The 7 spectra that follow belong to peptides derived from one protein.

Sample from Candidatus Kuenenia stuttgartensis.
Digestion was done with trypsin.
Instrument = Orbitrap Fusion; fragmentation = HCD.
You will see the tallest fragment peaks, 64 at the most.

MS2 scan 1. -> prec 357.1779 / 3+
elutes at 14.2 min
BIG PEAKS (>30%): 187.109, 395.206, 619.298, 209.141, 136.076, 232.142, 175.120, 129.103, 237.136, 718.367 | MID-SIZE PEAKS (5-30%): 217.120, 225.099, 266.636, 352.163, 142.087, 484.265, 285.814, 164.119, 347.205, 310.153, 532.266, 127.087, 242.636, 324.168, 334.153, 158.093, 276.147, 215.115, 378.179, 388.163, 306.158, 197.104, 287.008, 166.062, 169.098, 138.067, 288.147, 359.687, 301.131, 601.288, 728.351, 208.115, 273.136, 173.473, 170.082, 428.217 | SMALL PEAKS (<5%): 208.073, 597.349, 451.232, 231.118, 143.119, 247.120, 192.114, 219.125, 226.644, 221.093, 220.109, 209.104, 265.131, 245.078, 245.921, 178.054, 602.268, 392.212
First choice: DVHVSHYGR, secure
Assignments:
* 136.076 = immonium Y
* 158.093 = y1-NH3+
* 175.120 = y1+
* 187.109 = a2+
* 197.104 = internal SH-CO
* 209.141 = internal VH-CO
* 215.115 = y2-NH3+
* 221.093 = internal YG
* 225.099 = internal SH
* 232.142 = y2+
* 237.136 = internal VH
* 266.636 = y4++
* 273.136 = internal HY-CO
* 285.814 = y7+++
* 301.131 = internal HY
* 310.153 = y5++
* 324.168 = a3+
* 334.153 = b3-H2O+
* 352.163 = b3+
* 359.687 = y6++
* 378.179 = y3-NH3+
* 388.163 = internal SHY
* 395.206 = y3+
* 428.217 = y7++
* 451.232 = b4+
* 532.266 = y4+
* 601.288 = y5-H2O+
* 602.268 = y5-NH3+
* 619.298 = y5+
* 718.367 = y6+

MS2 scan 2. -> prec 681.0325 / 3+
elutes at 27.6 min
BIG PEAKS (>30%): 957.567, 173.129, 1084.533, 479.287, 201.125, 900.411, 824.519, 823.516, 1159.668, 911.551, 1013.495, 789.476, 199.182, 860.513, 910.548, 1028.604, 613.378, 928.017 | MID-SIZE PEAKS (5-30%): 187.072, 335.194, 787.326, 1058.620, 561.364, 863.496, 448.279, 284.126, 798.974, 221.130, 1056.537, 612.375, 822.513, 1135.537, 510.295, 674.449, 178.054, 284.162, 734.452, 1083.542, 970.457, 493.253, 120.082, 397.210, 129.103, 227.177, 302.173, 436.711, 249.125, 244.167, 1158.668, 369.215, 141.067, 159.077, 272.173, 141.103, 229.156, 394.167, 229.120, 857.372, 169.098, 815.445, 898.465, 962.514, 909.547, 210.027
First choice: ADEEEGRLIAPADILISTK, secure
Assignments:
* 129.103 = y1-H2O+
* 141.103 = internal AP-CO
* 159.077 = a2+
* 169.098 = internal AP
* 173.129 = internal IS-CO
* 187.072 = b2+
* 199.182 = internal LI-CO
* 201.125 = internal IS
* 227.177 = internal LI
* 229.120 = internal DI
* 284.126 = internal PAD
* 284.162 = internal IST-H2O
* 302.173 = internal IST
* 335.194 = y3+
* 394.167 = b7++
* 397.210 = internal PADI
* 448.279 = y4+
* 479.287 = y9++
* 510.295 = internal PADIL
* 561.364 = y5+
* 674.449 = y6+
* 734.452 = y14++
* 787.326 = b7+
* 789.476 = y7+
* 798.974 = y15++
* 860.513 = y8+
* 863.496 = y16++
* 900.411 = b8+
* 928.017 = y17++
* 957.567 = y9+
* 1013.495 = b9+
* 1028.604 = y10+
* 1056.537 = a10+
* 1084.533 = b10+

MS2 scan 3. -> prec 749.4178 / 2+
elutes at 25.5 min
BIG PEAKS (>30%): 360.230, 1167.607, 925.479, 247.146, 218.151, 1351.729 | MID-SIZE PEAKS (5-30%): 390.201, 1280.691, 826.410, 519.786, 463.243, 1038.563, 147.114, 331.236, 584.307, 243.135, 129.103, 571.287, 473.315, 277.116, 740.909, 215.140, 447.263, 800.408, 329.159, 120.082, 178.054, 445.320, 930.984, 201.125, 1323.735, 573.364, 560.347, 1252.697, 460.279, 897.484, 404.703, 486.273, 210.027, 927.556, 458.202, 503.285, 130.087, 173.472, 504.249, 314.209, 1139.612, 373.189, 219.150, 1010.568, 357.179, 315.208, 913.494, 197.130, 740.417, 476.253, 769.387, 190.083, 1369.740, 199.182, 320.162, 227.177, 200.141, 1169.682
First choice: RGDELPTGVLELAK, secure
Assignments:
* 129.103 = y1-H2O+
* 130.087 = y1-NH3+
* 147.114 = y1+
* 200.141 = y2-H2O+
* 201.125 = y2-NH3+
* 215.140 = internal EL-CO
* 218.151 = y2+
* 243.135 = internal EL
* 314.209 = y3-NH3+
* 329.159 = b3+
* 331.236 = y3+
* 404.703 = b8-H2O++
* 458.202 = b4+
* 460.279 = y4+
* 463.243 = b9++
* 519.786 = b10++
* 571.287 = b5+
* 573.364 = y5+
* 584.307 = b11++
* 740.417 = precursor-H2O++
* 740.909 = precursor-NH3++
* 769.387 = b7+
* 826.410 = b8+
* 897.484 = a9+
* 925.479 = b9+
* 927.556 = y9+
* 1010.568 = a10+
* 1038.563 = b10+
* 1139.612 = a11+
* 1167.607 = b11+
* 1169.682 = y11+
* 1252.697 = a12+
* 1280.691 = b12+
* 1323.735 = a13+
* 1351.729 = b13+

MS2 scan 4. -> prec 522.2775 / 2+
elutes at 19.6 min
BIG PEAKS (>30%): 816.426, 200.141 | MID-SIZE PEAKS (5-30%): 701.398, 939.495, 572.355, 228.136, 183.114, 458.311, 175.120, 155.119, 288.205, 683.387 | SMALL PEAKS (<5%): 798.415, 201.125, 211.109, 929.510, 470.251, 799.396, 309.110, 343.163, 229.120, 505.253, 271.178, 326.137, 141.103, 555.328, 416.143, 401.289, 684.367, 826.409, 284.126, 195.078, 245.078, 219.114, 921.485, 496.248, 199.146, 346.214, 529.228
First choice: NLDENGIIR, secure
Assignments:
* 175.120 = y1+
* 200.141 = a2+
* 201.125 = internal LD-CO
* 211.109 = b2-NH3+
* 228.136 = b2+
* 229.120 = internal LD
* 245.078 = internal DE
* 271.178 = y2-NH3+
* 288.205 = y2+
* 326.137 = b3-NH3+
* 343.163 = b3+
* 401.289 = y3+
* 416.143 = internal DENG
* 458.311 = y4+
* 555.328 = y5-NH3+
* 572.355 = y5+
* 683.387 = y6-H2O+
* 684.367 = y6-NH3+
* 701.398 = y6+
* 798.415 = y7-H2O+
* 799.396 = y7-NH3+
* 816.426 = y7+
* 929.510 = y8+

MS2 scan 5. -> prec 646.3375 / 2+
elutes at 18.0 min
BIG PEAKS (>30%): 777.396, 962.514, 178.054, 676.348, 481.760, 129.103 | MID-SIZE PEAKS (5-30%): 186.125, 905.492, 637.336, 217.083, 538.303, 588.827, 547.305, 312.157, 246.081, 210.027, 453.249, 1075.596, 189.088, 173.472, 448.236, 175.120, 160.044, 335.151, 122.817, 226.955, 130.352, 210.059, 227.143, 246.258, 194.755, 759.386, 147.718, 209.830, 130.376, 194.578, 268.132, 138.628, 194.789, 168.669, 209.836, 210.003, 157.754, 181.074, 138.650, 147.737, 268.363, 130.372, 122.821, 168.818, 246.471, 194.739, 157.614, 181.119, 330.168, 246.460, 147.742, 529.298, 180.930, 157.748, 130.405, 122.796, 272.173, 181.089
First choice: DTLGKTEVLC[+57.0215]R, secure
Assignments:
* 175.120 = y1+
* 186.125 = internal GK
* 189.088 = a2+
* 217.083 = b2+
* 312.157 = b3-H2O+
* 330.168 = b3+
* 335.151 = y2+
* 448.236 = y3+
* 453.249 = y7++
* 481.760 = y8++
* 529.298 = y9-H2O++
* 538.303 = y9++
* 547.305 = y4+
* 588.827 = y10++
* 637.336 = precursor-H2O++
* 676.348 = y5+
* 759.386 = y6-H2O+
* 777.396 = y6+
* 905.492 = y7+
* 962.514 = y8+
* 1075.596 = y9+

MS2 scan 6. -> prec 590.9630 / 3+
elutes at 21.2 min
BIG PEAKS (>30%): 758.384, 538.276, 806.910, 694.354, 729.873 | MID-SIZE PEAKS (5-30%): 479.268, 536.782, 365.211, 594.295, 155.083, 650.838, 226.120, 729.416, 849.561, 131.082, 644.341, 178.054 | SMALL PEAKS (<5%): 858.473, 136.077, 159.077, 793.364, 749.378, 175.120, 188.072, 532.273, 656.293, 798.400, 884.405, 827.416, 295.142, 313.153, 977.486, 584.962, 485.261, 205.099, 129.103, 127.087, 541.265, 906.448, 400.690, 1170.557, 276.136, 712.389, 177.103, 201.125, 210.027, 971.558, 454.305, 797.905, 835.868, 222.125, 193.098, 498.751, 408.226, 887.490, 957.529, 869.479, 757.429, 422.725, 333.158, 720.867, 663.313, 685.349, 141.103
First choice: GTPGASIDDIDNLGNRR, secure
Assignments:
* 127.087 = internal PG-CO
* 131.082 = a2+
* 155.083 = internal PG
* 159.077 = b2+
* 175.120 = y1+
* 201.125 = internal SI
* 226.120 = internal PGA
* 295.142 = b4-H2O+
* 313.153 = b4+
* 365.211 = y6++
* 422.725 = y7++
* 479.268 = y8++
* 485.261 = y4-NH3+
* 536.782 = y9++
* 538.276 = y15+++
* 541.265 = internal PGASID
* 584.962 = precursor-H2O+++
* 594.295 = y10++
* 650.838 = y11++
* 685.349 = y12-H2O++
* 694.354 = y12++
* 712.389 = y6-NH3+
* 720.867 = y13-H2O++
* 729.416 = y6+
* 729.873 = y13++
* 749.378 = y14-H2O++
* 758.384 = y14++
* 797.905 = y15-H2O++
* 798.400 = y15-NH3++
* 806.910 = y15++
* 827.416 = y7-NH3+
* 957.529 = y8+
* 1170.557 = y10-NH3+

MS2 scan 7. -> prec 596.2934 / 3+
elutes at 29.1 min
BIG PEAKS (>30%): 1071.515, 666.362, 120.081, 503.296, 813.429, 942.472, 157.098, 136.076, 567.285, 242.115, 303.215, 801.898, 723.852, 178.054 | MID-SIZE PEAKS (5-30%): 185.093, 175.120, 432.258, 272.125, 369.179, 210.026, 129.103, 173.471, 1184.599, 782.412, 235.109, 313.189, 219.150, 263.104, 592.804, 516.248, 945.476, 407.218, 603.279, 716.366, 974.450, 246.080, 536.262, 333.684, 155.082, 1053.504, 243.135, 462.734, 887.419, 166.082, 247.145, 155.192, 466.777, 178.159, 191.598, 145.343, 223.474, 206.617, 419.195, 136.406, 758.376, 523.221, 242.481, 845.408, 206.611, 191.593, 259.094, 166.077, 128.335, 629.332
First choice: SPGVDFIEEFYAEKR, secure
Assignments:
* 120.081 = immonium F
* 136.076 = immonium Y
* 155.082 = internal PG
* 157.098 = a2+
* 175.120 = y1+
* 185.093 = b2+
* 235.109 = internal YA
* 242.115 = b3+
* 243.135 = internal IE
* 259.094 = internal EE
* 263.104 = internal DF
* 272.125 = internal GVD
* 303.215 = y2+
* 333.684 = y5++
* 369.179 = internal PGVD
* 407.218 = y6++
* 419.195 = internal GVDF
* 432.258 = y3+
* 462.734 = y7-H2O++
* 503.296 = y4+
* 516.248 = internal PGVDF
* 536.262 = y8++
* 567.285 = y14+++
* 592.804 = y9++
* 603.279 = b6+
* 629.332 = internal PGVDFI
* 666.362 = y5+
* 716.366 = b7+
* 723.852 = y11++
* 801.898 = y13++
* 813.429 = y6+
* 845.408 = b8+
* 942.472 = y7+
* 974.450 = b9+
* 1053.504 = y8-H2O+
* 1071.515 = y8+
* 1184.599 = y9+

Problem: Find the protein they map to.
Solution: DNA-directed RNA polymerase subunit beta (rpoB, Q1Q128, Kuenenia stuttgartiensis).

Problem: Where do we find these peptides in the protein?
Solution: SPGVDFIEEFYAEKR (137-151), GTPGASIDDIDNLGNRR (368-384), DVHVSHYGR (481-489), ADEEEGRLIAPADILISTK (540-558), DTLGKTEVLCR (559-569), NLDENGIIR (785-793), RGDELPTGVLELAK (973-986).

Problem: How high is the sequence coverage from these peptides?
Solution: 94 of 1230 residues (8%).